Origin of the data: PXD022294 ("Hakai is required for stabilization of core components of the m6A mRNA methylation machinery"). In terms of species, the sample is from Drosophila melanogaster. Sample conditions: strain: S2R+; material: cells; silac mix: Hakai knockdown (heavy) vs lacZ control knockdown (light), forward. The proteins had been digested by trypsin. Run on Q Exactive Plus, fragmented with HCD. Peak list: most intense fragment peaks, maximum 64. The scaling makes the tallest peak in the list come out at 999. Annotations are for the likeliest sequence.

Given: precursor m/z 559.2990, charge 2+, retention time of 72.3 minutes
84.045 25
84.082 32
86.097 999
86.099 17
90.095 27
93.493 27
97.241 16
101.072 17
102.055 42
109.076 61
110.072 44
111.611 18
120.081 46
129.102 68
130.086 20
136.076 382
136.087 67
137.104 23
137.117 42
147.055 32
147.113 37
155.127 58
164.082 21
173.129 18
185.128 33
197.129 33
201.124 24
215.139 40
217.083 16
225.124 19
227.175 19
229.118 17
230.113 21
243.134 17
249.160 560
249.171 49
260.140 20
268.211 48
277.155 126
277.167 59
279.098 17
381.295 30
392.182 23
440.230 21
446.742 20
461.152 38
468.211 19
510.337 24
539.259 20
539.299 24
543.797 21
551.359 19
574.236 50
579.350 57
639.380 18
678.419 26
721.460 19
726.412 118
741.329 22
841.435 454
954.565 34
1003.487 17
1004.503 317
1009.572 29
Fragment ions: y1 = 155.127 | y2 = 268.211 | y3 = 381.295 | y4 = 510.337 | y5 = 639.380 | y6 = 726.412 | y7 = 841.435 | y8 = 1004.503 | b2 = 277.155 | b3 = 392.182 | y1-H2O = 137.117 | a2 = 249.160 | internal EL-CO = 215.139 | internal SE = 217.083 | internal EL-H2O = 225.124 | internal LL = 227.175 | internal EL = 243.134 | internal YD = 279.098 | internal DSEE = 461.152 | imm E-H2O = 84.045 | imm L/I = 86.097 | imm E = 102.055 | imm Y = 136.076
First choice: IYDSEELLK(+8)
Probability correct: 0.99
PTMs: a heavy SILAC label on K9 | Share of listed intensity explained: 73% | Backbone bonds with an ion: 8 of 8 | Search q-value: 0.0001 | Protein match: Asparagine--tRNA ligase, cytoplasmic (AsnRS, Q9V434) | Species: Drosophila melanogaster | Order taken from the database: none